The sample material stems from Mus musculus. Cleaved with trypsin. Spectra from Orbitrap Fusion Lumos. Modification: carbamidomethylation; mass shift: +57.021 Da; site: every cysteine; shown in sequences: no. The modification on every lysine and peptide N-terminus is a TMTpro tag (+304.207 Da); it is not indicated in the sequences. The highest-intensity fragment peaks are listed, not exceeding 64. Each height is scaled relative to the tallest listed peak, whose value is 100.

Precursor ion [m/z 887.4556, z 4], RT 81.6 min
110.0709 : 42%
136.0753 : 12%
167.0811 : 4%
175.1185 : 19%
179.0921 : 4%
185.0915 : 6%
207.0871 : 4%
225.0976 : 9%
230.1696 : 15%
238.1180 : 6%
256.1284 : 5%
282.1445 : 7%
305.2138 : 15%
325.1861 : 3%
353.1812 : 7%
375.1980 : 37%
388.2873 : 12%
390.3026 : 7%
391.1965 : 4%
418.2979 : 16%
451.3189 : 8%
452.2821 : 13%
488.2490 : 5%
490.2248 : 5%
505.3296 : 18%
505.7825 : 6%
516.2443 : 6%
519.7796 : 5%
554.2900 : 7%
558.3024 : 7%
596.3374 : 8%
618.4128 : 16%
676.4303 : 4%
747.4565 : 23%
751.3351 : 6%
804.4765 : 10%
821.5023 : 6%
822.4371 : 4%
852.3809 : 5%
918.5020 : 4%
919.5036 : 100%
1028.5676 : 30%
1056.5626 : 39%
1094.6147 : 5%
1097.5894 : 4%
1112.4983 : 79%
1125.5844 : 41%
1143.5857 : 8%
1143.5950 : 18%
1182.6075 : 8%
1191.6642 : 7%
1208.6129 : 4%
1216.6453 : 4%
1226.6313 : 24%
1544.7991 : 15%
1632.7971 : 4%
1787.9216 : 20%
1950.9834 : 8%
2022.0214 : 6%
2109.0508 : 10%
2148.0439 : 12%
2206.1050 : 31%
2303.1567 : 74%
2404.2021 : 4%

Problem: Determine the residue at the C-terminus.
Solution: Arginine (R).

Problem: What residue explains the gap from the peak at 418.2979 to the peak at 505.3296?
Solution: Spacing 87.0317 -> serine (S), residue mass 87.0320.

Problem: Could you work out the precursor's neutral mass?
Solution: The m/z less the proton mass (1.00728), all multiplied by 4, is 3545.793 Da.

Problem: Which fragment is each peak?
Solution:
175.1185	y1 +R
375.1980	y3 +AE
490.2248	y4 +D
751.3351	y6 +NF
852.3809	y7 +T
1112.4983	y9 +PY
1544.7991	y10 +K
822.4371	y11++ +V
1787.9216	y13 +GS
1950.9834	y14 +Y
2022.0214	y15 +A
2109.0508	y16 +S
2206.1050	y17 +P
2303.1567	y18 +P
2404.2021	y19 +T
418.2979	b1 +L
505.3296	b2 +S
618.4128	b3 +L
747.4565	b4 +E
804.4765	b5 +G
919.5036	b6 +D
1056.5626	b7 +H
1143.5950	b8 +S
519.7796	b7-H2O++
1125.5844	b8-H2O
1226.6313	b9-H2O
390.3026	a1
1028.5676	a7
167.0811	internal-PS-H2O
185.0915	internal-PS
207.0871	internal-HS-H2O
225.0976	internal-HS
238.1180	internal-PSA-H2O
256.1284	internal-PSA
282.1445	internal-PPS
353.1812	internal-PPSA
516.2443	internal-PPSAY
676.4303	internal-GSVK
110.0709	Imm-H
136.0753	Imm-Y
305.2138	intact tag

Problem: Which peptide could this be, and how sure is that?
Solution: LSLEGDHSTPPSAYGSVKPYTNFDAER, 99%

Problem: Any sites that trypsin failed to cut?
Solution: No site was missed.